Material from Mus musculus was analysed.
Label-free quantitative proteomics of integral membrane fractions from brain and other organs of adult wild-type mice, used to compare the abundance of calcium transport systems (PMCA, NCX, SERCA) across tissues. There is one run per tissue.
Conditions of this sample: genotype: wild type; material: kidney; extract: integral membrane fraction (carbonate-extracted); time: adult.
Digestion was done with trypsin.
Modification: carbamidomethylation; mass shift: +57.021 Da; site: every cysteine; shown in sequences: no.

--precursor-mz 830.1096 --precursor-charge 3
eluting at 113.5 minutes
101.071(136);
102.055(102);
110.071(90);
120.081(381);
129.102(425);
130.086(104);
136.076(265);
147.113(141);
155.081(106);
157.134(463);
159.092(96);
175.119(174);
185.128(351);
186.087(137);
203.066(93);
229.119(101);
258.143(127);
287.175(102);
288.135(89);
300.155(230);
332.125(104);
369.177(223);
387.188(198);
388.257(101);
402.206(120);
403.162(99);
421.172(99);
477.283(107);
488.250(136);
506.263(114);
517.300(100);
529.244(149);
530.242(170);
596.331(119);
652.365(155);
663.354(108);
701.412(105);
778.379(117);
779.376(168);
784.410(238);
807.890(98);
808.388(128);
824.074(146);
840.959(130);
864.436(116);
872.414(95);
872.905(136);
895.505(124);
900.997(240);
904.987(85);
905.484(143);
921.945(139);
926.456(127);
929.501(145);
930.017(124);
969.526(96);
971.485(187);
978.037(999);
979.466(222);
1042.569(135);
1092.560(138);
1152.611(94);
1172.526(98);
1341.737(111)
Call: ALDSFPGPPKHWLFGHALEIQK [0.99]
Modified residues: none | Chemical formula: C119H174N30O29 | Precursor mass error: +0.3 ppm | Explained intensity: 56% | Bond coverage: 13 of 21 | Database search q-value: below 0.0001 | Source protein: Cytochrome P450 4B1 (Cyp4b1, Q64462) | Protein positions: 42-63 | Measured neutral mass: 2487.307 Da | Order taken from the database: A1-L2, P8-H11, W12-L13, G15-H16, A17-L18, I20-Q21
Fragment ions:
101.071(136) imm(Q);
102.055(102) imm(E);
110.071(90) imm(H);
120.081(381) imm(F);
129.102(425) y1-H2O;
130.086(104) y1-NH3;
136.076(265) n/a;
147.113(141) y1;
155.081(106) internal-PG;
157.134(463) a2;
159.092(96) imm(W);
175.119(174) n/a;
185.128(351) b2;
186.087(137) n/a;
203.066(93) internal-DS;
229.119(101) internal-LD;
258.143(127) y2-NH3;
287.175(102) n/a;
288.135(89) n/a;
300.155(230) b3;
332.125(104) n/a;
369.177(223) b4-H2O;
387.188(198) b4;
388.257(101) y3;
402.206(120) n/a;
403.162(99) n/a;
421.172(99) n/a;
477.283(107) internal-PGPPK;
488.250(136) n/a;
506.263(114) n/a;
517.300(100) y4;
529.244(149) n/a;
530.242(170) n/a;
596.331(119) n/a;
652.365(155) n/a;
663.354(108) n/a;
701.412(105) y6;
778.379(117) n/a;
779.376(168) n/a;
784.410(238) n/a;
807.890(98) n/a;
808.388(128) n/a;
824.074(146) n/a;
840.959(130) n/a;
864.436(116) b9-H2O;
872.414(95) n/a;
872.905(136) n/a;
895.505(124) y8;
900.997(240) y15++;
904.987(85) n/a;
905.484(143) n/a;
921.945(139) n/a;
926.456(127) n/a;
929.501(145) y16++;
930.017(124) n/a;
969.526(96) y17-NH3++;
971.485(187) n/a;
978.037(999) y17++;
979.466(222) n/a;
1042.569(135) y9;
1092.560(138) n/a;
1152.611(94) y20++;
1172.526(98) n/a;
1341.737(111) y11